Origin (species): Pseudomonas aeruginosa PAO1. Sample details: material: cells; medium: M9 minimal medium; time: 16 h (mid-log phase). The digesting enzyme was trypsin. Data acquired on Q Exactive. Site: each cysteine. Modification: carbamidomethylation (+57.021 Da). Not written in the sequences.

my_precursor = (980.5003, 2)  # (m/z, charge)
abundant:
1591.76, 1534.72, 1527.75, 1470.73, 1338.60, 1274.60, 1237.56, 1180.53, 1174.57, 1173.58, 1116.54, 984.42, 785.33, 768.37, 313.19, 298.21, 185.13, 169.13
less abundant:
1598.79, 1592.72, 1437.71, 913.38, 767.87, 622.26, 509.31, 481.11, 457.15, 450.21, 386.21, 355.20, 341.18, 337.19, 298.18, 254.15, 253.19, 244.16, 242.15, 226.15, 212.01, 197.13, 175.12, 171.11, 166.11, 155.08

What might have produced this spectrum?
IALAGPVTGPVAQYGDM[+15.9949]QR [99%]

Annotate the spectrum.
y_1 175.12
y_3 450.21
y_5 622.26
y_6 785.33
y_7 913.38
y_8 984.42
y_10 1180.53
y_11 1237.56
y_12 1338.60
y_14 1534.72
y_14^2+ 767.87
y_15 1591.76
b_2 185.13
b_3 298.21
y_3-CH4SO 386.21
y_10-CH4SO 1116.54
y_12-CH4SO 1274.60
y_14-CH4SO 1470.73
y_15-CH4SO 1527.75
y_16-CH4SO 1598.79
GP internal 155.08
PV-CO internal 169.13
VA internal 171.11
PV internal 197.13
LAG internal 242.15
GPV internal 254.15
PVT internal 298.18
ALAG internal 313.19
GPVT internal 355.20

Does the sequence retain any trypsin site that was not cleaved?
There are none.

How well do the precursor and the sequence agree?
Computed m/z 980.5015, giving -1.2 ppm error.

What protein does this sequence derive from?
Leucine-, isoleucine-, valine-, threonine-, and alanine-binding protein (braC, P21175), residues 32 to 50.

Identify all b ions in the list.
b2 and b3.